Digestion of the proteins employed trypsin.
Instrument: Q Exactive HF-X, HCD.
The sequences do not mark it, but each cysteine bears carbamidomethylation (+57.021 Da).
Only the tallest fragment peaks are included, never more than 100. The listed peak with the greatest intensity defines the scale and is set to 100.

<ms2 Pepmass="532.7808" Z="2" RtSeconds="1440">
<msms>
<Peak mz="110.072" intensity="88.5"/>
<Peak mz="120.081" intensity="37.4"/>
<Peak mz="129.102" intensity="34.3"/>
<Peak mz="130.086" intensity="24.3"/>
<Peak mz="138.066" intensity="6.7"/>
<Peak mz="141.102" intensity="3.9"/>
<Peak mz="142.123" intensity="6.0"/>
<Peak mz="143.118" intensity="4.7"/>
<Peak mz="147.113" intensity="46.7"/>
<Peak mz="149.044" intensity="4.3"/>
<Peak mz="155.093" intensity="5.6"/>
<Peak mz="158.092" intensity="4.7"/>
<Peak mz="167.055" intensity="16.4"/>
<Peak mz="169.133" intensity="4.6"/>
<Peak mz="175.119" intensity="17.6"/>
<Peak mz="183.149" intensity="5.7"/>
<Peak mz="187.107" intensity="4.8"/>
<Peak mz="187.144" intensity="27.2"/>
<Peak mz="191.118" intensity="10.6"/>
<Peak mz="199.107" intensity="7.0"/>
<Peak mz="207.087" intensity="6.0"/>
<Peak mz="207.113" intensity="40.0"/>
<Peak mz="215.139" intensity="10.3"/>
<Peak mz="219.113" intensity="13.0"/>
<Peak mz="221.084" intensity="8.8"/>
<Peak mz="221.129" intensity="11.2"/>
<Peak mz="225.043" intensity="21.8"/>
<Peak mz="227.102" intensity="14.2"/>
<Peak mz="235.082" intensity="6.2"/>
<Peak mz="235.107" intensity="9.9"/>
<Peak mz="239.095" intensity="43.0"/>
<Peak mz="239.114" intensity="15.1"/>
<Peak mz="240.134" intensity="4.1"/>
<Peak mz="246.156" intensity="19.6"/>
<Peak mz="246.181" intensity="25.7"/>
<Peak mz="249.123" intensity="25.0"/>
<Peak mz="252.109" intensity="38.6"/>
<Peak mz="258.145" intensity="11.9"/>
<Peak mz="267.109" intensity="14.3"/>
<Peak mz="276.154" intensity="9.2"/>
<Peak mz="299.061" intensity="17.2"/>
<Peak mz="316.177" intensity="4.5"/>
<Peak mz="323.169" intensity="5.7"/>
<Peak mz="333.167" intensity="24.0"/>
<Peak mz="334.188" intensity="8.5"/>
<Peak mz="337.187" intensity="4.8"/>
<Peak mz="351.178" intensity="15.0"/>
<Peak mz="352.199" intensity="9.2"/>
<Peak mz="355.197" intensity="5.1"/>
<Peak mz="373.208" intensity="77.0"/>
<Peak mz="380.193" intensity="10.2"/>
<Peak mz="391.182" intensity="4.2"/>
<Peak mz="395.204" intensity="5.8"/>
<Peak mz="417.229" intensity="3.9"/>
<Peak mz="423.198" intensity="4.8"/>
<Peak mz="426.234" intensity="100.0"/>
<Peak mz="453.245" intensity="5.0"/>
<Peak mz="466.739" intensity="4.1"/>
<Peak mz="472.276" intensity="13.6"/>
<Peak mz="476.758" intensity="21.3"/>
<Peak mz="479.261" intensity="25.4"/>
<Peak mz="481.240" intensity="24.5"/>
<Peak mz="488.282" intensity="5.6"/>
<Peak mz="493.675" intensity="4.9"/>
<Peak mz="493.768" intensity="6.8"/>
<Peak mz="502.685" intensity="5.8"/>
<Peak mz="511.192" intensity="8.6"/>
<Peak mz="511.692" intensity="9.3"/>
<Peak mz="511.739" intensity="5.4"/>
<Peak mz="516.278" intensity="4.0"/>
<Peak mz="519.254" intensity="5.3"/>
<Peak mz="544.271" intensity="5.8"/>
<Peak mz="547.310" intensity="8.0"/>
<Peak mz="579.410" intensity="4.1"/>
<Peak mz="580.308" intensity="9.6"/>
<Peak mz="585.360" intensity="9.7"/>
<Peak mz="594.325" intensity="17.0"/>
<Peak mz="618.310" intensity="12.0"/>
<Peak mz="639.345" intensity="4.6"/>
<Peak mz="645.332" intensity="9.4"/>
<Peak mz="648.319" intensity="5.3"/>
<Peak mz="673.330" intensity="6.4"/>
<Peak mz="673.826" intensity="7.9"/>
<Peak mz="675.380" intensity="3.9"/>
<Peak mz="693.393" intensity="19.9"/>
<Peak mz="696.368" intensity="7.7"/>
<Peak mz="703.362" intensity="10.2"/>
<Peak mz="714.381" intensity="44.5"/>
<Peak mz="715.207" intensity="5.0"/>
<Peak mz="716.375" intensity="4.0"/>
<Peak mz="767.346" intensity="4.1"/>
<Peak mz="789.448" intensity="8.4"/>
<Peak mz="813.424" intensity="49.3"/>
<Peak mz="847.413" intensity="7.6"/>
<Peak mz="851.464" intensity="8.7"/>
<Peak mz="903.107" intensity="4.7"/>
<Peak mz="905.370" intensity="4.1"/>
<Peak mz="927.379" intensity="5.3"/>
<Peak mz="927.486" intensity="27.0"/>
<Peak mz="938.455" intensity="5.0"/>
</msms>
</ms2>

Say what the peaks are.
110.072 (imm. H), 158.092 (y1-NH3+), 175.119 (y1+), 235.082 (b2-NH3+), 246.156 (y2+), 252.109 (b2+), 333.167 (b3-H2O+), 351.178 (b3+), 488.282 (y4+), 673.330 (b6-NH3+), 696.368 (y6-H2O+), 714.381 (y6+), 927.486 (y8+)

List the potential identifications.
HNVPEIEAR
Match confidence: 90%

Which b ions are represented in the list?
b2 and b3.

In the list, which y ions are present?
y1, y2, y4, y6 and y8.

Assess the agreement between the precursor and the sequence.
Theoretical m/z = 532.7778, thus error = +5.6 ppm.